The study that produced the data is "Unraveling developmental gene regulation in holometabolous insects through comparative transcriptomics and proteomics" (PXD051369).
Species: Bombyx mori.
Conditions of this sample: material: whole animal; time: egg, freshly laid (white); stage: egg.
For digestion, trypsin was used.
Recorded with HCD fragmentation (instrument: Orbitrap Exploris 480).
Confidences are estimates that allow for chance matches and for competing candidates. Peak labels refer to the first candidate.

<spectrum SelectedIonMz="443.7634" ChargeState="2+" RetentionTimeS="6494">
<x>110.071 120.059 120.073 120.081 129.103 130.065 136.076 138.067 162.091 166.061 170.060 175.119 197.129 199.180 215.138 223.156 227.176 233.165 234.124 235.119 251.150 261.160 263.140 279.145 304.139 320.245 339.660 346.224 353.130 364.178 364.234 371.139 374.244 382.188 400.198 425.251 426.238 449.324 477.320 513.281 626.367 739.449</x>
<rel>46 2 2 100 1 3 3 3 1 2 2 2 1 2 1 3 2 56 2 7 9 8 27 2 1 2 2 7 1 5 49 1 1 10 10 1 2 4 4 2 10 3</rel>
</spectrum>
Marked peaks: 263.140 -> y2, 400.198 -> y3, 513.281 -> y4, 626.367 -> y5, 739.449 -> y6, 261.160 -> b2, 374.244 -> b3, 382.188 -> y3-H2O, 233.165 -> a2, 199.180 -> int. IL-CO, 223.156 -> int. LH-CO, 227.176 -> int. IL, 235.119 -> int. HP, 251.150 -> int. LH, 364.234 -> int. LLH, 477.320 -> int. ILLH, 110.071 -> immonium H, 120.081 -> immonium F
Suggested sequence: FILLHPF - very high, 98%
Chemical formula: C47H67N9O8
Calculated monoisotopic mass: 885.5113 Da
Precursor error: +1.1 ppm
Explained intensity: 87%
Bond coverage: 5 of 6
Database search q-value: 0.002
Taxon: Bombyx mori
Neutral mass: 885.512 Da
Specificity: one end was not made by the enzyme
Order not shown by the fragments: P6-F7